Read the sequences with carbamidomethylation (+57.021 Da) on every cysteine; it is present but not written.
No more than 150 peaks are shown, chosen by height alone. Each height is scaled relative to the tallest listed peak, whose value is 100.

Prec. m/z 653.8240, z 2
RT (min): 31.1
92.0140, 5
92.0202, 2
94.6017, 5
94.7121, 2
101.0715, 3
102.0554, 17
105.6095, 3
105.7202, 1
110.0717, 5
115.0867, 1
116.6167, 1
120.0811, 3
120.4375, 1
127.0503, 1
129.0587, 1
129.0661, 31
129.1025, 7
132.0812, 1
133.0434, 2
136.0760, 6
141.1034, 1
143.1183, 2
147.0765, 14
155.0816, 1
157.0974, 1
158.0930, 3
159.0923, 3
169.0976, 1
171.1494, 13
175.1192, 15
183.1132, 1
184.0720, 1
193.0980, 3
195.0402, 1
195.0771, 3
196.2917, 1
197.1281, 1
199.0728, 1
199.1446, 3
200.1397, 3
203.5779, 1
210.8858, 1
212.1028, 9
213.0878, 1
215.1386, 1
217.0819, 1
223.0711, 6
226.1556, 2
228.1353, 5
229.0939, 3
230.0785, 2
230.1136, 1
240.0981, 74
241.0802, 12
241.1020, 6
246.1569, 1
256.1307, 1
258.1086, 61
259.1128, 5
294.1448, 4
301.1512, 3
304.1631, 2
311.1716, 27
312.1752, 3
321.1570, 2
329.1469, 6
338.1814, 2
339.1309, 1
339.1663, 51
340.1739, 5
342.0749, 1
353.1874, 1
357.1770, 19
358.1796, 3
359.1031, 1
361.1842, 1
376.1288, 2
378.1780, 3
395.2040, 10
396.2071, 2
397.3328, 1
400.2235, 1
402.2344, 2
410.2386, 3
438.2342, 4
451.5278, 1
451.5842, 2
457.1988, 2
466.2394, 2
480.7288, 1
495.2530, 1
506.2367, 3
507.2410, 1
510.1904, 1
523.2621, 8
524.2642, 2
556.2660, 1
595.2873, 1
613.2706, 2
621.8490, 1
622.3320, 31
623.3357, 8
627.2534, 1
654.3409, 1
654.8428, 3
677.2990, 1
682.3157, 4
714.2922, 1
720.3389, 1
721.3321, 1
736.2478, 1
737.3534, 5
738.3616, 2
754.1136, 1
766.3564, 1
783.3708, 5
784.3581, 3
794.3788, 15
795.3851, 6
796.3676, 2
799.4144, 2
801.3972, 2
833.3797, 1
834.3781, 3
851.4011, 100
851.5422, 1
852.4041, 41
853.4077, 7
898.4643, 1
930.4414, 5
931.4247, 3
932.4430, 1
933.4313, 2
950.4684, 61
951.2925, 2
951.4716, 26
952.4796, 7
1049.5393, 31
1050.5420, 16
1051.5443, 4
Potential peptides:
  EQVVGGDVQGYR, secure
Mods: none
Chemical formula: C55H87N17O20
Calculated monoisotopic mass: 1305.6313 Da
Precursor mass error: +1.6 ppm
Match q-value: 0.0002
Precursor neutral mass: 1305.633 Da
What each peak is: 175.1192 [y1] | 338.1814 [y2] | 395.2040 [y3] | 523.2621 [y4] | 622.3320 [y5] | 737.3534 [y6] | 794.3788 [y7] | 851.4011 [y8] | 950.4684 [y9] | 1049.5393 [y10] | 258.1086 [b2] | 357.1770 [b3] | 158.0930 [y1-NH3] | 321.1570 [y2-NH3] | 378.1780 [y3-NH3] | 506.2367 [y4-NH3] | 834.3781 [y8-NH3] | 240.0981 [b2-H2O] | 241.0802 [b2-NH3] | 339.1663 [b3-H2O] | 438.2342 [b4-H2O] | 495.2530 [b5-H2O] | 102.0554 [a1] | 230.1136 [a2] | 129.1025 [int. VG-CO] | 157.0974 [int. VG] | 171.1494 [int. VV-CO] | 199.1446 [int. VV] | 200.1397 [int. QV-CO] | 228.1353 [int. QV] | 230.0785 [int. GGD] | 329.1469 [int. VGGD] | 101.0715 [immonium Q] | 136.0760 [immonium Y] | 241.1020 [b2-H2O isotope] | 259.1128 [b2 isotope] | 358.1796 [b3 isotope] | 396.2071 [y3 isotope] | 507.2410 [y4-NH3 isotope] | 524.2642 [y4 isotope] | 623.3357 [y5 isotope] | 738.3616 [y6 isotope] | 795.3851 [y7 isotope] | 852.4041 [y8 isotope] | 853.4077 [y8 2nd isotope] | 951.4716 [y9 isotope] | 952.4796 [y9 2nd isotope] | 1050.5420 [y10 isotope] | 1051.5443 [y10 2nd isotope]

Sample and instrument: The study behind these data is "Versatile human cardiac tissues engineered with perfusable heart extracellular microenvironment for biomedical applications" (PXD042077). Sample organism: Sus scrofa domesticus. The sample: material: decellularized heart extracellular matrix hydrogel. Enzyme: trypsin. Setup: Q Exactive HF, HCD.